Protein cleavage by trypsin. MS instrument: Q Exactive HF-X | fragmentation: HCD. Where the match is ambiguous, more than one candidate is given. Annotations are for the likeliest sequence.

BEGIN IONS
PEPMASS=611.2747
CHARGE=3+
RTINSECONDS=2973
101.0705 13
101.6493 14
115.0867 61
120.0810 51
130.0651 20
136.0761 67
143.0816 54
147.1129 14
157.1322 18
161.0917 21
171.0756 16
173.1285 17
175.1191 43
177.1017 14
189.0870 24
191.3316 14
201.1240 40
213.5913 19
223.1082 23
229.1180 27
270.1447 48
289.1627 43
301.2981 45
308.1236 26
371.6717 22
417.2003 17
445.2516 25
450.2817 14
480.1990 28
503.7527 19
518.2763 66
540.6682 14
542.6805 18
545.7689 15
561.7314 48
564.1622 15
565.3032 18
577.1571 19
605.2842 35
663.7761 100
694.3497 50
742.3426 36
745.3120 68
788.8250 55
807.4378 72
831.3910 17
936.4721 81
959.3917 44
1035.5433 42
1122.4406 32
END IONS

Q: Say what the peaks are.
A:
| m/z | ion |
|---|---|
| 175.12 | y1 +R |
| 289.16 | y3 +GG |
| 445.25 | y5 +GV |
| 605.28 | y6 +C[+57.0215] |
| 742.34 | y7 +H |
| 371.67 | y7 2+ |
| 959.39 | y9 +GC[+57.0215] |
| 480.20 | y9 2+ |
| 561.73 | y10 2+ +Y |
| 663.78 | y12 2+ +GF |
| 745.31 | y13 2+ +Y |
| 788.83 | y14 2+ +S |
| 143.08 | b2 +AA |
| 115.09 | a2 |
| 173.13 | int. LS-CO |
| 201.12 | int. LS |
| 308.12 | int. SYG |
| 120.08 | Imm-F |
| 136.08 | Imm-Y |

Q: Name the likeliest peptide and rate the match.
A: AALSYGFYGC[+57.0215]HC[+57.0215]GVGGR
How sure: very strong

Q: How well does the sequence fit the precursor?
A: Calculated m/z: 611.2716; error: +5.1 ppm.

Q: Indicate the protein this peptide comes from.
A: Phospholipase A2, membrane associated (PLA2G2A, P14555), residues 37 to 53.